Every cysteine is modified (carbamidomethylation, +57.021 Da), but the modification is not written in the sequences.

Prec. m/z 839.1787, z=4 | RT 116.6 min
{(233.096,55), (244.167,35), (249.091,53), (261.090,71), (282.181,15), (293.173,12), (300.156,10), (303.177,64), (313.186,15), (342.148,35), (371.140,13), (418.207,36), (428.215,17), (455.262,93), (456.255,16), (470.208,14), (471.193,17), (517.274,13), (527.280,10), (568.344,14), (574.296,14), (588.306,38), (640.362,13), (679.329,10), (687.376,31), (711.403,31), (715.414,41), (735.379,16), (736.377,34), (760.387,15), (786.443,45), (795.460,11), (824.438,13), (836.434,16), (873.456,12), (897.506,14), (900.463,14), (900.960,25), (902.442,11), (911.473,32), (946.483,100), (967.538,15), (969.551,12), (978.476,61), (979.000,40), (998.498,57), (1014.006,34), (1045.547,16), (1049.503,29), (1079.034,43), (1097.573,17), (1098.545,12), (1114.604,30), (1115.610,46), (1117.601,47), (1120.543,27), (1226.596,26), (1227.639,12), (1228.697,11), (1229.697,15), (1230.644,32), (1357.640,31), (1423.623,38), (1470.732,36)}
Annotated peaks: 244.17 y2; 455.26 y4; 568.34 y5; 715.41 y6; 786.44 y7; 946.48 y8; 1045.55 y9; 1230.64 y11; 1229.70 y22²⁺; 249.09 b2
Peptide: M[Oxidation]TPVM[Oxidation]CGSAYKNKGVQLLLNAVCAFLPNPK
Estimated confidence: probable
Molecular formula: C147H241N39O42S4
Theoretical neutral mass: 3352.6804 Da
Precursor mass error: +1.6 ppm
Matched intensity: 24%
Bond coverage: 10 of 29
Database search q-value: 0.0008
Organism: Myxococcus xanthus

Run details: The origin of the sample is Myxococcus xanthus DK 1622. Sample conditions: strain: DK1622 derivative. Enzyme: trypsin. Spectra were acquired on Q Exactive.